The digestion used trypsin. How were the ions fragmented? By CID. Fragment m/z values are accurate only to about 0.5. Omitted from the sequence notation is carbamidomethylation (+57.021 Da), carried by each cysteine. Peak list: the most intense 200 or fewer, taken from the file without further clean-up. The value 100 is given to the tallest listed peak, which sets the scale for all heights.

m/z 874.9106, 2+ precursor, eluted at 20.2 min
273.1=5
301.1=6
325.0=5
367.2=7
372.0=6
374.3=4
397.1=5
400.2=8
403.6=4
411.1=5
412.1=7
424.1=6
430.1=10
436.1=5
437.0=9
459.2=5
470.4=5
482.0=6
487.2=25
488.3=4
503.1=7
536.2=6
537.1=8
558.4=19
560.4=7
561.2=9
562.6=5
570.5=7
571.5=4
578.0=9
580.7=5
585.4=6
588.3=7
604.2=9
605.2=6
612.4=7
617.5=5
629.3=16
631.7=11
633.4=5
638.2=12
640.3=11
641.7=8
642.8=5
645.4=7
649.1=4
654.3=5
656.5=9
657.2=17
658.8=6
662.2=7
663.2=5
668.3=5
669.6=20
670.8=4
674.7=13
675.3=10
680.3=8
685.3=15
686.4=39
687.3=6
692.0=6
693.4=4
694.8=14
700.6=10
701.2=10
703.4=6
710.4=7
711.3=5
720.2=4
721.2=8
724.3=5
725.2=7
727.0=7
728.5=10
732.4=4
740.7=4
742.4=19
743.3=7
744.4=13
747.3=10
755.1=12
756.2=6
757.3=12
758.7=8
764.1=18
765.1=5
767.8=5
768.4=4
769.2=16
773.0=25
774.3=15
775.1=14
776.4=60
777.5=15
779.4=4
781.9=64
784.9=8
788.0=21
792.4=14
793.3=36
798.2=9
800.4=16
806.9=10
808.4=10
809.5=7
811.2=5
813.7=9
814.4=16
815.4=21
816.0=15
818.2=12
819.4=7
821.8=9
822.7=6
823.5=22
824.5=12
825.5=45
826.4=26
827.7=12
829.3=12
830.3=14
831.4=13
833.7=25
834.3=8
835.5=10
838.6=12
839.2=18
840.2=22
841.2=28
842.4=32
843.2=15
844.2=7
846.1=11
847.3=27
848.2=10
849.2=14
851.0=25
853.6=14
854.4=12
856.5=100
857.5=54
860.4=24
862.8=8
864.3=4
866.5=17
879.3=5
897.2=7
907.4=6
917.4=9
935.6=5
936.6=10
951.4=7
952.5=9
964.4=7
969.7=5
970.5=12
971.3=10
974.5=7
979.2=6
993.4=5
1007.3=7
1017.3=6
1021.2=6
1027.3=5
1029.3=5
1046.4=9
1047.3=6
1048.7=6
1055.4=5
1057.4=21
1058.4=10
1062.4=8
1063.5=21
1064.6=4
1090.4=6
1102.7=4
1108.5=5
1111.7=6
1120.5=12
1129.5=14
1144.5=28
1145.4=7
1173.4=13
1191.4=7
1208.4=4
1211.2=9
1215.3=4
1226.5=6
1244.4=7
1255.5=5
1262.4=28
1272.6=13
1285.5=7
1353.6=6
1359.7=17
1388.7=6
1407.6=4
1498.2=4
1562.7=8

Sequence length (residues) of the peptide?
It has 20 residues.

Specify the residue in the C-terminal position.
Alanine, symbol A.

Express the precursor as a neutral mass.
1747.807 Da, i.e. (m/z − 1.00728) × 2.

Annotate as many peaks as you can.
372.0 = b(4)-H2O, 412.1 = y(4)-H2O, 430.1 = y(4), 459.2 = b(5)-H2O, 487.2 = y(5), 488.3 = y(5) 13C, 605.2 = b(6), 629.3 = y(7), 668.3 = y(8)-H2O, 686.4 = y(8), 687.3 = y(8) 13C, 744.4 = y(17)++, 757.3 = y(9), 781.9 = b(18)++, 788.0 = y(18)++, 814.4 = y(10), 860.4 = b(9)-H2O, 907.4 = a(10), 917.4 = b(10)-H2O, 952.5 = y(12)-H2O, 970.5 = y(12), 1046.4 = b(12)-NH3, 1047.3 = b(12)-NH3 13C, 1057.4 = y(13), 1058.4 = y(13) 13C, 1063.5 = b(12), 1064.6 = b(12) 13C, 1120.5 = b(13), 1144.5 = y(14), 1145.4 = y(14) 13C, 1173.4 = b(14)-H2O, 1191.4 = b(14), 1262.4 = b(15), 1272.6 = y(15), 1359.7 = y(16), 1562.7 = b(18)

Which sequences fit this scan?
1. SSSQSQSSVGGAGAAGSRPA [0.99]

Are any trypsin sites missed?
No missed sites.